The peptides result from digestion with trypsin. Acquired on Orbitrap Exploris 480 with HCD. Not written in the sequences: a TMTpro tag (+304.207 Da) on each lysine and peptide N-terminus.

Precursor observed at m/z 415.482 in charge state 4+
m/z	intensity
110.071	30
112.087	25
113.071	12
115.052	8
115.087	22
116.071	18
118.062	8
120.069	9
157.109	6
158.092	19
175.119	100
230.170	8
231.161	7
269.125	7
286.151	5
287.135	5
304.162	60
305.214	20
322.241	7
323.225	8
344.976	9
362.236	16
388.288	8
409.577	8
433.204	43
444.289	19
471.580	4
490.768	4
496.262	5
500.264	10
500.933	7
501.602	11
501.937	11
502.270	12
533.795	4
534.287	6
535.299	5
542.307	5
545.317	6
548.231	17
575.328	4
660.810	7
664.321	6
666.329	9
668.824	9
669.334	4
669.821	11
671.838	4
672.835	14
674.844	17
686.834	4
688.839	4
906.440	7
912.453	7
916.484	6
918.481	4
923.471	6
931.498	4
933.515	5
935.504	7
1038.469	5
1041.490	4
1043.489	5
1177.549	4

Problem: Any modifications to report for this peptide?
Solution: No reportable modification.

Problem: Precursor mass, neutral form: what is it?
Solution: Mass (neutral) 1657.899 Da, computed as (m/z − 1.00728) × 4.

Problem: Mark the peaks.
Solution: 175.12: y1 +R | 304.16: y2 +E | 433.20: y3 +E | 548.23: y4 +D | 490.77: y5^2 +K | 534.29: y6^2 +S | 231.16: b1^2 +R | 409.58: b5^3 | 157.11: y1-H2O | 158.09: y1-NH3 | 286.15: y2-H2O | 287.14: y2-NH3 | 575.33: b2-NH3 | 112.09: R-NH3 immonium | 305.21: whole tag

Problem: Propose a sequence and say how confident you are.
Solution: RMSKDEER (prob. 99%)